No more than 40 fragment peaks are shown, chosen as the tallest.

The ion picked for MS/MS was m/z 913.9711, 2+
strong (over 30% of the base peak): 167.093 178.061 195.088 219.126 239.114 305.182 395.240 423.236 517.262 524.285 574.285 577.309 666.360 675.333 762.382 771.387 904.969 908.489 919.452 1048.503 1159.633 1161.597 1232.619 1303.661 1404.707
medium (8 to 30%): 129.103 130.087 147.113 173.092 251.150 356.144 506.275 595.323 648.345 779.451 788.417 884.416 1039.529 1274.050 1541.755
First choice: TAIHTAAIEMLTGPDSAK [99%]
Formula: C78H131N21O27S | Mass error: +1.8 ppm | Share of listed intensity explained: 80% | Cleavages seen: 14 of 17 | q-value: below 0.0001 | Source protein: Hydroxysteroid dehydrogenase-like protein 2 (Hsdl2, Q9VB10) | Taxon: Drosophila melanogaster | Neutral mass: 1825.928 Da | Residues whose order the peaks leave open: T1-A2, P14-D15, S16-A17
Marked peaks: 129.10: y1-H2O | 130.09: y1-NH3 | 147.11: y1 | 173.09: b2 | 239.11: internal HT | 251.15: internal IH | 305.18: y3 | 395.24: a4 | 423.24: b4 | 506.28: b5-H2O | 517.26: y5 | 524.29: b5 | 574.29: y6 | 577.31: b6-H2O | 595.32: b6 | 648.35: b7-H2O | 666.36: b7 | 675.33: y7 | 762.38: y15-H2O^2 | 771.39: y15^2 | 779.45: b8 | 788.42: y8 | 904.97: prec-H2O^2 | 908.49: b9 | 919.45: y9 | 1039.53: b10 | 1048.50: y10 | 1161.60: y11 | 1232.62: y12 | 1303.66: y13 | 1404.71: y14 | 1541.76: y15

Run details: This sample is of Drosophila melanogaster origin. Dissected flight muscle (30 flies per sample) processed with iST kit (trypsin); peptides separated on 25 cm C18 nanoLC column, 100 min gradient; Q Exactive HF, data-dependent top-10 acquisition, label-free. Sample conditions: material: flight muscle. The protease used was trypsin. Measured on Q Exactive HF (HCD).